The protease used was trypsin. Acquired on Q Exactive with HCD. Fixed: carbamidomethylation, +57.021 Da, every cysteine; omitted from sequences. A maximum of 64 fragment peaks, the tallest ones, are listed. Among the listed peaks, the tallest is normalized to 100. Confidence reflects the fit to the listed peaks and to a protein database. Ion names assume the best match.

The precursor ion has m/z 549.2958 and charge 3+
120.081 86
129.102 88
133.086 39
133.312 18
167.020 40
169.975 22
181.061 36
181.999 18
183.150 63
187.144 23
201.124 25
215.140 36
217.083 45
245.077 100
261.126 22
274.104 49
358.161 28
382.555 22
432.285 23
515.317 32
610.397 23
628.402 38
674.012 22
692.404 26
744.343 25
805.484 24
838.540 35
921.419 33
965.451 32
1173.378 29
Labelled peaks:
y1-H2O 129.102
y2-NH3 201.124
a2 217.083
b2 245.077
int. TGD 274.104
b3 358.161
y4 432.285
y5-CH4SO 515.317
y6-CH4SO 628.402
y6 692.404
b7 744.343
y7 805.484
y8-CH4SO 838.540
Proposed peptides: {"DELTGDIPIIM(ox)LTAK": "90%"}
Modified residues: oxidation on M11 | Precursor error: +0.7 ppm | Explained intensity: 49% | Bonds covered: 6 of 14 | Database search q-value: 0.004 | Precursor neutral mass: 1644.866 Da